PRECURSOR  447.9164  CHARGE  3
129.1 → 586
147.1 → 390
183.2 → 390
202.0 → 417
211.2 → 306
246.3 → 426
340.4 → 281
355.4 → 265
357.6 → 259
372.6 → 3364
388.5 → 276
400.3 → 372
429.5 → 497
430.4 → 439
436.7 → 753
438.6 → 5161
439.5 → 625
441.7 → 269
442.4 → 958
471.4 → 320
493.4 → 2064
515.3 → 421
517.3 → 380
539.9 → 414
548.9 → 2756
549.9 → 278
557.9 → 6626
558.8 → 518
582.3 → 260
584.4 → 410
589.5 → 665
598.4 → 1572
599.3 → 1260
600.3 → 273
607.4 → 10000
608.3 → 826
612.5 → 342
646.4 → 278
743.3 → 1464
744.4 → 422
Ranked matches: {"KVEGGKPEEAAVK": "near certain, 99%"}
PTMs: none
Calculated monoisotopic mass: 1340.7300 Da
Precursor error: -1.9 ppm
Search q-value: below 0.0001
Taxon: Bemisia tabaci
Measured neutral mass: 1340.727 Da
Order not fixed by the main ion series: E9-A11
Labelled peaks: 129.1 is y1-H2O | 147.1 is y1 | 211.2 is b2-NH3 | 246.3 is y2 | 372.6 is y7^2+ or y11^3+ | 471.4 is b5 | 493.4 is y10^2+ | 517.3 is y5 | 548.9 is b11^2+ or y11-H2O^2+ | 557.9 is y11^2+ | 598.4 is b12^2+ or y12-H2O^2+ | 607.4 is y12^2+ | 646.4 is y6 | 743.3 is y7 | 744.4 is y7 isotope

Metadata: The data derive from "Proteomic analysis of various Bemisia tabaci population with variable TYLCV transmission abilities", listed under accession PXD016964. Species sampled: Bemisia tabaci. Proteins were proteolysed with trypsin. Instrument used: LTQ Orbitrap Velos. Fragments were measured at unit resolution, so match them within 0.5 m/z.